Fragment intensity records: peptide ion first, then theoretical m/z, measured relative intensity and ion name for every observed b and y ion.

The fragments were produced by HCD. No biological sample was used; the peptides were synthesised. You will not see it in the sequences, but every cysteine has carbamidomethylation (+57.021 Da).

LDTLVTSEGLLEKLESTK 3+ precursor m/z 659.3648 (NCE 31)
147.11 160 y1
229.12 460 b2
248.16 50 y2
330.17 430 b3
335.19 140 y3
443.25 60 b4
464.24 60 y4
474.27 30 y8++
530.82 20 y9++
542.32 30 b5
559.33 140 y10++
577.32 130 y5
623.85 80 y11++
667.36 290 y12++
700.39 40 b13++
705.41 130 y6
717.89 999 y13++
767.42 729 y14++
823.96 160 y15++
834.46 180 y7
874.49 280 y16++
932.00 130 y17++
947.54 180 y8
1060.62 60 y9
1117.65 180 y10
1246.69 80 y11
1333.72 80 y12
1434.77 120 y13
1533.84 40 y14

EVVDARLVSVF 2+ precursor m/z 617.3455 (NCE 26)
166.09 899 y1
229.12 539 b2
265.15 350 y2
328.19 70 b3
352.19 140 y3
392.22 30 b7++
441.76 50 b8++
443.21 30 b4
451.26 30 y4
485.27 190 b9++
503.29 40 y9++
534.81 30 b10++
670.35 50 b6
720.44 80 y6
783.44 100 b7
791.48 210 y7
882.50 669 b8
906.50 639 y8
969.54 599 b9
1005.57 999 y9
1068.60 569 b10
1104.64 10 y10

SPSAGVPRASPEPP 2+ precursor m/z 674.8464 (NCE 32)
116.07 100 y1
185.09 130 b2
213.12 999 y2
272.12 80 b3
343.16 30 b4
400.18 40 b5
412.22 40 b9++
499.25 100 b6
617.31 40 b13++
850.44 270 y8
910.47 60 b10
1006.53 220 y10
1007.53 80 b11
1077.57 90 y11
1136.57 739 b12
1164.60 120 y12

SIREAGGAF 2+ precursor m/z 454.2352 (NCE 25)
166.09 709 y1
201.12 10 b2
237.12 90 y2
336.18 20 b7++
351.17 10 y4
357.22 20 b3
371.70 30 b8++
486.27 20 b4
557.30 40 b5
614.33 60 b6
671.35 300 b7
707.35 100 y7
742.38 999 b8

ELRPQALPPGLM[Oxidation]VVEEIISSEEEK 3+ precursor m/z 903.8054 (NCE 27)
147.11 50 y1
276.16 50 y2
399.24 70 b3
404.74 40 b7++
405.20 40 y3
453.26 60 b8++
530.30 30 b10++
534.24 50 y4
586.84 190 b11++
621.27 210 y5
660.36 599 b12++
695.38 70 b6
708.30 430 y6
709.89 330 b13++
759.43 280 b14++
769.37 30 y13++
808.47 999 b7
821.39 400 y7
823.95 180 b15++
854.42 20 y15++
888.47 300 b16++
905.52 50 b8
934.47 210 y8
945.01 340 b17++
951.47 609 y17++
1001.56 160 b18++
1043.53 20 y19++
1045.07 90 b19++
1059.59 80 b10
1063.52 250 y9
1172.68 130 b11
1192.56 579 y10
1234.14 40 y22++
1291.63 330 y11
1319.71 60 b12
1390.69 130 y12
1418.78 60 b13
1517.85 20 b14
1537.73 40 y13
1901.94 30 y17

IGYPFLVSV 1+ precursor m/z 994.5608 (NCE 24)
431.23 10 b4
578.30 180 b5
661.39 509 y6
691.38 490 b6
790.45 999 b7
824.46 100 y7
877.48 120 b8